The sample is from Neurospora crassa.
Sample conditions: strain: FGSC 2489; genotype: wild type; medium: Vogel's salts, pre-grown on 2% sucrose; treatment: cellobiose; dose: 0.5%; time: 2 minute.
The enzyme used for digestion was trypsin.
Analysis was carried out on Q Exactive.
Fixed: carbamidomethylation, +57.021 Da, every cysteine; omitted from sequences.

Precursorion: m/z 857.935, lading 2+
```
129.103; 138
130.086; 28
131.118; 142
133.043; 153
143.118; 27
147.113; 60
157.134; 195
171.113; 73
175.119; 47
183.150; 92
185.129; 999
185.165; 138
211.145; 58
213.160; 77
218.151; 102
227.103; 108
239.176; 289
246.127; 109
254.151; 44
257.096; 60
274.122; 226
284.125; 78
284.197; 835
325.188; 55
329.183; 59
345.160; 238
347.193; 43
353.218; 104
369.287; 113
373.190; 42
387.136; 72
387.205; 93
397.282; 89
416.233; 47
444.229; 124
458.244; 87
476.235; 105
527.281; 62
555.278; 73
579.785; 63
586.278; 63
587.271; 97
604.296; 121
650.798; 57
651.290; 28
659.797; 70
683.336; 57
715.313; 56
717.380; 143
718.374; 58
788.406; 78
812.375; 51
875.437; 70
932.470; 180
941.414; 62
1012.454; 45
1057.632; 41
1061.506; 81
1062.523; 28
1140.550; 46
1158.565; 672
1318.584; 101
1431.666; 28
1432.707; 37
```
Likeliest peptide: IAVICPEGSALQEEAK
ID confidence: very high
PTMs: only the fixed ones
Formula: C73H123N19O26S
Calculated mass: 1713.8607 Da
Bonds covered: 14 of 15
Source protein: Large ribosomal subunit protein uL1m (mrpl1, Q1K699)
Order not shown by the fragments: I1-A2
What each peak is:
y1 147.11
y2 218.15
y3 347.19
y4 476.24
y5 604.30
y6 717.38
y7 788.41
y8 875.44
y9 932.47
y10 1061.51
y11 1158.57
y11²⁺ 579.79
y12 1318.58
y12²⁺ 659.80
y13 1431.67
b2 185.13
b3 284.20
b4 397.28
y1-H2O 129.10
y1-NH3 130.09
y3-H2O 329.18
y5-H2O 586.28
y5-NH3 587.27
y11-H2O 1140.55
y12-H2O²⁺ 650.80
y12-NH3²⁺ 651.29
a2 157.13
a4 369.29
internal AV-CO 143.12
internal AV 171.11
internal VI-CO 185.17
internal VI 213.16
internal PE 227.10
internal IC-CO 246.13
internal IC 274.12
internal PEG 284.13
internal VIC 373.19
internal CPE 387.14
internal AVIC 444.23
internal PEGSAL 555.28
imm C(cam) 133.04